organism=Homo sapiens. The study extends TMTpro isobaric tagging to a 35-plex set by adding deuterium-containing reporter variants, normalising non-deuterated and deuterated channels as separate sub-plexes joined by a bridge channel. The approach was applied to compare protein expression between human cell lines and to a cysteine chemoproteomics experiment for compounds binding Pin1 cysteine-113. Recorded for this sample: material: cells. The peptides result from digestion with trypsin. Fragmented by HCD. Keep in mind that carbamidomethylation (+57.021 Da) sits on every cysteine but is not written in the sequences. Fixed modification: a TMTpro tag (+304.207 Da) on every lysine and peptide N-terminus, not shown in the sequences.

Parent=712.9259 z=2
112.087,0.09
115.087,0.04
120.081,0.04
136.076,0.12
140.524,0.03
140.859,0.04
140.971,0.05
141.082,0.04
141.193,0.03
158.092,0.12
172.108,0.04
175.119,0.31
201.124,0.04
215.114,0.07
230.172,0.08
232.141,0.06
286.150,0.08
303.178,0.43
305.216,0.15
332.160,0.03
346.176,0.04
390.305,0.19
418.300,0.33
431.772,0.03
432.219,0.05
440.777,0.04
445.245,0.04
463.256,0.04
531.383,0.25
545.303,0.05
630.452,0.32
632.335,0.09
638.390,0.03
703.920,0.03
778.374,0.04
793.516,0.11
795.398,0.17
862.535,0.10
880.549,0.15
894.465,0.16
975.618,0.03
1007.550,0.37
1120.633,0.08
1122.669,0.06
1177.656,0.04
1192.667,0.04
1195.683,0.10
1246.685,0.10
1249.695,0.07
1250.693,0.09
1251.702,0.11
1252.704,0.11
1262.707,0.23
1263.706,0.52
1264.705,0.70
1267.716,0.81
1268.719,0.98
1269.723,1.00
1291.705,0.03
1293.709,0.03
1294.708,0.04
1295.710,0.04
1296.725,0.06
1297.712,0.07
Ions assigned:
175.119	y1 +R
232.141	y2 +G
303.178	y3 +A
432.219	y4 +E
545.303	y5 +L
632.335	y6 +S
795.398	y7 +Y
894.465	y8 +V
1007.550	y9 +L
418.300	b1 +I
531.383	b2 +L
630.452	b3 +V
793.516	b4 +Y
880.549	b5 +S
1122.669	b7 +LE
158.092	y1-NH3
215.114	y2-NH3
286.150	y3-NH3
778.374	y7-NH3
862.535	b5-H2O
975.618	b6-H2O
390.305	a1
703.920	prec-H2O^2
463.256	internal-LVYS
112.087	imm(R-NH3)
136.076	imm(Y)
305.216	intact tag
Candidate peptides:
  ILVYSLEAGR	99%
Formula: C59[13C]7H110N14[15N]2O18; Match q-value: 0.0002; Precursor neutral mass: 1423.837 Da